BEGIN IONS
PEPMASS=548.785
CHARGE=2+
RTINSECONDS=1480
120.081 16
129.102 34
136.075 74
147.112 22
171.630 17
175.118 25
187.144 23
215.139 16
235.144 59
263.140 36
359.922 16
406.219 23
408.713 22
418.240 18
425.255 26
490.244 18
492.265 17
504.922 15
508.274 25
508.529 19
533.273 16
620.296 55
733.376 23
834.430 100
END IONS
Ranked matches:
#1 VYTISDATAR	0.99
Mods: none
Calculated monoisotopic mass: 1095.5560 Da
Bond coverage: 6 of 9
Observed mass: 1095.555 Da
Residues the ladder does not order: V1-Y2, A7-A9
Annotated peaks: 136.075 Imm-Y; 175.118 y1; 187.144 TI-CO internal; 215.139 TI internal; 235.144 a2; 263.140 b2; 408.713 y8-H2O 2+; 418.240 y4; 490.244 y9-H2O 2+; 533.273 y5; 620.296 y6; 733.376 y7; 834.430 y8

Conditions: Organism: Caenorhabditis elegans. Sample details: material: embryos; treatment: heat stress (26 °C); extract: GFP-Trap immunoprecipitation. Proteolytic enzyme: trypsin. For these measurements the instrument was Orbitrap Exploris 480 and fragmentation was done by HCD.